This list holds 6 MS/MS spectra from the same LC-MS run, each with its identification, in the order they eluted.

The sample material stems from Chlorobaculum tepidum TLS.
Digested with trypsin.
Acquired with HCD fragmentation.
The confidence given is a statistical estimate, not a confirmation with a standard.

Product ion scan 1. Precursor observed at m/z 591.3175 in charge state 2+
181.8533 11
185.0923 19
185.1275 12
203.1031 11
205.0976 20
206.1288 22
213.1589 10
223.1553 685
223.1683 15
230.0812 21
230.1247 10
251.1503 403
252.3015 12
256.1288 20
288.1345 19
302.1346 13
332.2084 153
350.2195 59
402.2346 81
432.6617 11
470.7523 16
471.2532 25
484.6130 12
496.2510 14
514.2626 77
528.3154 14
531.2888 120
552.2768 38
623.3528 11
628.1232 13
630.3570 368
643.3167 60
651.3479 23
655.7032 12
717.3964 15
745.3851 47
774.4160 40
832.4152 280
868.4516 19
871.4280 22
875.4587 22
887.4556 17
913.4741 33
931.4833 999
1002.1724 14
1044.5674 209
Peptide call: HIVSDVPGTTR (confidence 99%)
Modified residues: none | Calculated mass: 1180.6200 Da | Mass error: +0.3 ppm | From protein: GTPase Der (der, Q8KBK3) | Residues: 203-213
Annotation: 931.4833 y9, 223.1553 a2, 251.1503 b2, 630.3570 y6, 832.4152 y8, 1044.5674 y10, 332.2084 b3-H2O, 531.2888 y5, 514.2626 y5-NH3, 350.2195 b3, 745.3851 y7, 552.2768 b5, 913.4741 y9-H2O, 651.3479 b6, 256.1288 internal PGT, 185.0923 internal TT-H2O, 302.1346 internal VSD, 623.3528 a6, 203.1031 internal TT, 213.1589 internal IV

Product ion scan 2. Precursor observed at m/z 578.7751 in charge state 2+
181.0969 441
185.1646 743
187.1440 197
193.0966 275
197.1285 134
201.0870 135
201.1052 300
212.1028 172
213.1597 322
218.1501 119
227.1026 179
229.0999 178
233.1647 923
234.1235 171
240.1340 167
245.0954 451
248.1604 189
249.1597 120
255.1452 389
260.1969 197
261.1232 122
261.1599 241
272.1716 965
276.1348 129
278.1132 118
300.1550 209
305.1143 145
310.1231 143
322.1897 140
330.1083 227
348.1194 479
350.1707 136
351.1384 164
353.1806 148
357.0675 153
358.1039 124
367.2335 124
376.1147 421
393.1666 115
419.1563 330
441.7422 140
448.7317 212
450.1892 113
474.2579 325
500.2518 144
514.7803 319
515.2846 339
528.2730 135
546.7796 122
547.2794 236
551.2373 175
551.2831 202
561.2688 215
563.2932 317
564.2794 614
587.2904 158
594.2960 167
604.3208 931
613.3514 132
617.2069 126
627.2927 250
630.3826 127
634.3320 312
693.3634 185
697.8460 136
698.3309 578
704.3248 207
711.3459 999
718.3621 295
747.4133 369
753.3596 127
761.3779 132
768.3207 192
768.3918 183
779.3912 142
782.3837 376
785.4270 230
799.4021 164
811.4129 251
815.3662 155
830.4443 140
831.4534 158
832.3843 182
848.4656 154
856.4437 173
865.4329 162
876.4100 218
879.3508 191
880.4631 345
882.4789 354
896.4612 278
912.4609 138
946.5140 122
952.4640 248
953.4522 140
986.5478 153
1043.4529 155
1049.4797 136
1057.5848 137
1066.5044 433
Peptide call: M(+15.99)PTLAAM(+15.99)SFR (confidence 90%)
Modified residues: oxidation on M1 and oxidation on M7 | Calculated mass: 1155.5417 Da | Mass error: -5.2 ppm | From protein: Citrate synthase (gltA, Q8KBF3) | Residues: 176-185
Annotation: 698.3309 y6, 245.0954 b2, 181.0969 b2-CH4SO, 747.4133 y7-CH4SO, 563.2932 y5-CH4SO, 634.3320 y6-CH4SO, 811.4129 y7, 627.2927 y5, 848.4656 y8-CH4SO, 322.1897 y2, 912.4609 y8, 546.7796 parent-CH4SO++
Probable second peptide in the scan: IVEAEKNSFNPGQFR, charge 3, m/z 579.30; its peaks: 213.1597 b2, 604.3208 y5, 718.3621 y6, 865.4329 y7, 952.4640 y8, 1066.5044 y9

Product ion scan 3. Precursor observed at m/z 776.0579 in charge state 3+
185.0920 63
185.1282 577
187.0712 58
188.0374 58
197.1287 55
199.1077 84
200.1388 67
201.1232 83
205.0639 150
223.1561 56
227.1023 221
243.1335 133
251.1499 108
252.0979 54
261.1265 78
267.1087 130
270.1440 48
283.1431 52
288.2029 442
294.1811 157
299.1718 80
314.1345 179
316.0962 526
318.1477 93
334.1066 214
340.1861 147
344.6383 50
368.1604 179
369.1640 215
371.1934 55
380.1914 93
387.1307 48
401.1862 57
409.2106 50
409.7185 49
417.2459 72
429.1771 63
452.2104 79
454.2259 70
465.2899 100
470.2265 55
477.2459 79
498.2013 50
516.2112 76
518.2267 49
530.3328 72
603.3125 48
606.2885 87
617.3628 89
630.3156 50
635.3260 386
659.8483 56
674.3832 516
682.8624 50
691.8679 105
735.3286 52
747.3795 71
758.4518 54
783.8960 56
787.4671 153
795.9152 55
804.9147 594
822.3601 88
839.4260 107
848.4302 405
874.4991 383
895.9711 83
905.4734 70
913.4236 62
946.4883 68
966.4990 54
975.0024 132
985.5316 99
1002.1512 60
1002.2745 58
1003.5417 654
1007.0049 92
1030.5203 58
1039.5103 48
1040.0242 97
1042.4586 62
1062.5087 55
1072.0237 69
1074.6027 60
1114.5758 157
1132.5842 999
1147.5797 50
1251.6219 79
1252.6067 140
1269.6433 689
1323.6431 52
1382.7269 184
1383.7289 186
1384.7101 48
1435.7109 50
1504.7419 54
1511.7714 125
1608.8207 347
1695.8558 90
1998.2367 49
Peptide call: ALEGM(+15.99)LSPELHEESLGSLEIR (confidence 99%)
Modified residues: oxidation on M5 | Calculated mass: 2325.1522 Da | Mass error: -0.2 ppm | From protein: Translation initiation factor IF-2 (infB, Q8KFT1) | Residues: 806-826
Annotation: 1132.5842 y10, 1269.6433 y11, 1003.5417 y9, 804.9147 y14++, 185.1282 b2, 316.0962 internal EGM(+15.99)-H2O, 674.3832 y6, 288.2029 y2, 848.4302 y15++, 635.3260 y11++, 874.4991 y8, 1608.8207 y14, 227.1023 internal PE, 334.1066 internal EGM(+15.99), 1383.7289 y12 M+1, 1382.7269 y12, 314.1345 internal SPE, 1114.5758 y10-H2O, 787.4671 y7, 205.0639 internal GM(+15.99), 340.1861 internal PEL, 1252.6067 y11-NH3, 243.1335 internal LE, 975.0024 y18-CH4SO++, 267.1087 internal HE, 1511.7714 y13, 251.1499 internal LH, 839.4260 y15-H2O++, 691.8679 y12++, 985.5316 y9-H2O, 318.1477 internal GM(+15.99)L, 380.1914 internal ELH, 1007.0049 y18++, 1695.8558 y15, 617.3628 y5, 606.2885 internal PELHE, 199.1077 internal PE-CO, 895.9711 y16-H2O++, 201.1232 internal LS, 1251.6219 y11-H2O, 477.2459 internal PELH, 261.1265 internal M(+15.99)L, 530.3328 y4, 417.2459 y3, 747.3795 y13-H2O++, 454.2259 b5-CH4SO, 185.0920 internal SP, 187.0712 internal EG, 223.1561 internal LH-CO, 795.9152 y14-H2O++, 1062.5087 y19-H2O++, 371.1934 b4, 735.3286 internal PELHEE, 682.8624 y12-H2O++, 518.2267 b5, 1039.5103 b10-H2O

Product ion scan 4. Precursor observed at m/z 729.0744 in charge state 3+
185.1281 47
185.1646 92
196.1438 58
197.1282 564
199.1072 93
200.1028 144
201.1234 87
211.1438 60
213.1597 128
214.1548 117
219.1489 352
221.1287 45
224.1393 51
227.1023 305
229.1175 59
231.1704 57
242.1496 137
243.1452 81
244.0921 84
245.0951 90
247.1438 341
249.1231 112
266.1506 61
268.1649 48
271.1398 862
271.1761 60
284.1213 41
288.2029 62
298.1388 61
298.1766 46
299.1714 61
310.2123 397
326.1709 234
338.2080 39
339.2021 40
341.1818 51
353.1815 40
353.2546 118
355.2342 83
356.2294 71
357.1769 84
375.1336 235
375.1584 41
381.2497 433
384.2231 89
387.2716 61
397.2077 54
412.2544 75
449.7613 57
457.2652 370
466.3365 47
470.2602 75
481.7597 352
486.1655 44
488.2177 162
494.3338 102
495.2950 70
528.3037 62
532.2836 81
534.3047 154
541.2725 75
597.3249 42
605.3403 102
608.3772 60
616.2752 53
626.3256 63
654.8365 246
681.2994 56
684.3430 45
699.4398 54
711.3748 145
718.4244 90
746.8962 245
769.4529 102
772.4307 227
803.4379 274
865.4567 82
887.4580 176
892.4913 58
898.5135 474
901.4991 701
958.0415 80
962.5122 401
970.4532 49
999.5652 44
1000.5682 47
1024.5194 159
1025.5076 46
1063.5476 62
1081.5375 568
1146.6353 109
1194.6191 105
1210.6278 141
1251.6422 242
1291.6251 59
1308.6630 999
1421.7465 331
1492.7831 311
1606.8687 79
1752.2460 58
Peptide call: AAQLPVIAIGGIGHDNAAEVIR (confidence 99%)
Modified residues: none | Calculated mass: 2184.2015 Da | Mass error: -0.1 ppm | From protein: Thiamine-phosphate synthase (thiE, Q8KD79) | Residues: 152-173
Annotation: 1308.6630 y13, 271.1398 b3, 901.4991 y18++, 1081.5375 y10, 197.1282 internal PV, 381.2497 internal PVIA, 310.2123 internal LPV, 1421.7465 y14, 1492.7831 y15, 803.4379 y16++, 654.8365 y13++, 746.8962 y15++, 1251.6422 y12, 772.4307 y7, 887.4580 y8, 1024.5194 y9, 711.3748 y14++, 200.1028 internal AQ, 242.1496 internal QL, 213.1597 internal VI, 214.1548 internal QL-CO, 1194.6191 y11, 494.3338 internal PVIAI, 185.1646 internal VI-CO, 384.2231 b4, 201.1234 internal EV-CO, 355.2342 internal IAIG, 243.1452 a3, 958.0415 y19++, 541.2725 y10++, 356.2294 a4, 626.3256 y12++, 288.2029 y2, 299.1714 internal AIGG, 387.2716 y3, 271.1761 y2-NH3, 211.1438 internal LP, 229.1175 internal EV, 892.4913 y18-H2O++, 185.1281 internal IA, 339.2021 internal QLP

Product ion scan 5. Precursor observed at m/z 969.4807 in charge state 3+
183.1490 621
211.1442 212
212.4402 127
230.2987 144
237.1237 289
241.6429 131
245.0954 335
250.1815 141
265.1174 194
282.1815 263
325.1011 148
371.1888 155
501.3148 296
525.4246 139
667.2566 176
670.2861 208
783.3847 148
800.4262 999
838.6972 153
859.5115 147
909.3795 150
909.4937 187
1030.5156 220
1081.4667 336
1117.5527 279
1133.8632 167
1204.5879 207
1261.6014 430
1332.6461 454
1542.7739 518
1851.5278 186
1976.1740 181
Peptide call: TYFPM(+15.99)PDNVIAVPIAGSSTEPSDVLNR (confidence 90%)
Modified residues: oxidation on M5 | Calculated mass: 2905.4168 Da | Mass error: +1.2 ppm | From protein: Penicillin-binding protein 1 (ponA, Q8KFZ4) | Residues: 670-696
Annotation: 800.4262 y7, 183.1490 internal PI-CO, 1542.7739 y15, 1332.6461 y13, 1261.6014 y12, 1081.4667 b9, 245.0954 internal PM(+15.99), 501.3148 y4, 237.1237 a2, 1117.5527 y10, 282.1815 internal PIA, 1030.5156 y9, 211.1442 internal PI, 670.2861 internal PM(+15.99)PDNV, 1204.5879 y11, 265.1174 b2

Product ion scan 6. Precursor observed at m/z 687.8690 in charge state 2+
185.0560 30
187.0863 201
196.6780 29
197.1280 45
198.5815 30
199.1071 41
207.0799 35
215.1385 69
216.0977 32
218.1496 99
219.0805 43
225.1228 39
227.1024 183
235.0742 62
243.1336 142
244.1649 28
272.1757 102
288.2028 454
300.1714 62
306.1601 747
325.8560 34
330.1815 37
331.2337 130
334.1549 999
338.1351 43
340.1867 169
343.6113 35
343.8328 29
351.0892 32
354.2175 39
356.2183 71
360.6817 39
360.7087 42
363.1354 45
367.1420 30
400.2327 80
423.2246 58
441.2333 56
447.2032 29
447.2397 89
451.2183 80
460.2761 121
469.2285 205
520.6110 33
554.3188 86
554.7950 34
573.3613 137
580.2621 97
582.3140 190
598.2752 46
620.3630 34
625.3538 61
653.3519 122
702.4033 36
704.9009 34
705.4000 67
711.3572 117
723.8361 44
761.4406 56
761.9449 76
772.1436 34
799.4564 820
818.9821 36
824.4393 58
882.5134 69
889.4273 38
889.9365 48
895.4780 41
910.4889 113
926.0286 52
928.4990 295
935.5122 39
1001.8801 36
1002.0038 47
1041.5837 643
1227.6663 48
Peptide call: FWLEPELELAK (confidence 99%)
Modified residues: none | Calculated mass: 1373.7231 Da | Mass error: +0.2 ppm | From protein: DUF4160 domain-containing protein (CT1927, Q8KB63) | Residues: 36-46
Annotation: 334.1549 b2, 799.4564 y7, 306.1601 a2, 1041.5837 y9, 928.4990 y8, 469.2285 internal LEPE, 582.3140 internal PELEL, 227.1024 internal EP, 340.1867 internal LEP, 243.1336 internal LE, 573.3613 y5, 331.2337 y3, 653.3519 internal PELELA, 460.2761 y4, 910.4889 y8-H2O, 272.1757 internal WL-CO, 218.1496 y2, 447.2397 b3, 400.2327 y7++, 356.2183 internal LEL, 215.1385 internal LE-CO, 300.1714 internal WL, 1227.6663 y10, 199.1071 internal EP-CO, 225.1228 internal LE-H2O, 702.4033 y6